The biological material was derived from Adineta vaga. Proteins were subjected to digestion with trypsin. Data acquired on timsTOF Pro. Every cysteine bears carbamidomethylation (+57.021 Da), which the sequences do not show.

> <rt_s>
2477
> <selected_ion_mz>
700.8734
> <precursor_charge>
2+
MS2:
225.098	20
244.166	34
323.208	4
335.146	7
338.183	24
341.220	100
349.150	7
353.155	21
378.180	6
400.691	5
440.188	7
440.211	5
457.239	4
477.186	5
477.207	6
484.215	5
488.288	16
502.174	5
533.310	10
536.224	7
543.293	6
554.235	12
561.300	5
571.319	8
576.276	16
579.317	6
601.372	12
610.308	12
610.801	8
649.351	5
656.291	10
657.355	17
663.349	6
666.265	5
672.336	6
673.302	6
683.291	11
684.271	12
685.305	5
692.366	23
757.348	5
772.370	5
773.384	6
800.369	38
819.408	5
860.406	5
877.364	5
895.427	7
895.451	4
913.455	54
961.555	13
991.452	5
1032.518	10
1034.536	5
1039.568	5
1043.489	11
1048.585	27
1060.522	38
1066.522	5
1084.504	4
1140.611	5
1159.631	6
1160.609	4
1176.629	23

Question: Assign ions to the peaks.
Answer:
225.098  b2
244.166  y2
323.208  y3-H2O
335.146  b3-H2O
341.220  y3
349.150  internal SNF
353.155  b3
400.691  b7 2+
440.188  b4
477.207  internal QSNF
488.288  y4
536.224  b5-H2O
554.235  b5
601.372  y5
657.355  y11 2+
683.291  b6-H2O
684.271  b6-NH3
692.366  prec-NH3 2+
772.370  a7
800.369  b7
895.451  b8-H2O
913.455  b8
961.555  y8
1043.489  b9-NH3
1048.585  y9
1060.522  b9
1159.631  y10-NH3
1176.629  y10

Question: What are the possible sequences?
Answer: SHQSNFVLFPPK
Certainty: near certain

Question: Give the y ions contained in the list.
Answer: y2, y3, y4, y5, y8, y9, y10 and y11.

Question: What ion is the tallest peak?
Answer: That peak, m/z 341.220, is y3: the last 3 residues (PPK), charge 1+.

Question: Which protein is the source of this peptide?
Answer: Oxysterol-binding protein (EDS130_LOCUS21699, A0A814RIP7, Adineta ricciae), residues 65 to 76; number of other genes with the same peptide: 3.

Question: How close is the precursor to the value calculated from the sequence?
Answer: Calculated m/z 700.8697 implies an error of +5.3 ppm.